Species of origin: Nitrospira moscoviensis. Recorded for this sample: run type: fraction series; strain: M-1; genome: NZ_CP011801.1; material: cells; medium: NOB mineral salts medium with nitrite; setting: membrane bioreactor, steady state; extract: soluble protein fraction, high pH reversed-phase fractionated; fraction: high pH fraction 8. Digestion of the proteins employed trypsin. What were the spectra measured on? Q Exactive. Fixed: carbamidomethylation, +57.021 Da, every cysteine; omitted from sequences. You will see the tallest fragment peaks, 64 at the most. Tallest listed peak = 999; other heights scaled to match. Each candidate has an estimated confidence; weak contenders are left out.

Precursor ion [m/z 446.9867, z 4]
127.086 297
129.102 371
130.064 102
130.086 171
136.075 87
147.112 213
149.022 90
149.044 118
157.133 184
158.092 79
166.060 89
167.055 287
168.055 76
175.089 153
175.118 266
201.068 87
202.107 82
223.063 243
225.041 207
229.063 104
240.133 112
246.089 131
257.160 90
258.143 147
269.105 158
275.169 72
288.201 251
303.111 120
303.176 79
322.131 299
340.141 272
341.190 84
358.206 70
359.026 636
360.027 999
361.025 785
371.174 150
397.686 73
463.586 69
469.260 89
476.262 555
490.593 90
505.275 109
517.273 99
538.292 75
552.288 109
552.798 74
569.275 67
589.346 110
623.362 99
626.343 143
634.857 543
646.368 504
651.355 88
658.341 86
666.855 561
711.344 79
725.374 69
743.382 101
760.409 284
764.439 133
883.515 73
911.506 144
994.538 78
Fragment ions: 147.11 (y1 +K), 275.17 (y2 +Q), 569.28 (y4 +FM(ox)), 666.86 (y11²⁺), 490.59 (y12³⁺ +H), 552.29 (b10²⁺), 129.10 (y1-H2O), 130.09 (y1-NH3), 257.16 (y2-H2O), 258.14 (y2-NH3), 358.21 (y3-CH4SO), 505.28 (y4-CH4SO), 634.86 (y11-CH4SO²⁺), 658.34 (y11-NH3²⁺), 157.13 (a2)
Possible sequences: {"IAMHPSRPNVLFM(ox)QK": "90%"}
Modifications: oxidation on M13 | Molecular formula: C79H129N23O20S2 | Precursor mass error: -2.7 ppm | Intensity explained: 23% | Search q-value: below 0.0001 | Protein: Exo-alpha-sialidase (NITMOv2_0447, A0A0K2G7E8) | Location: 242-256 | Taxon: Nitrospira moscoviensis | Precursor neutral mass: 1783.918 Da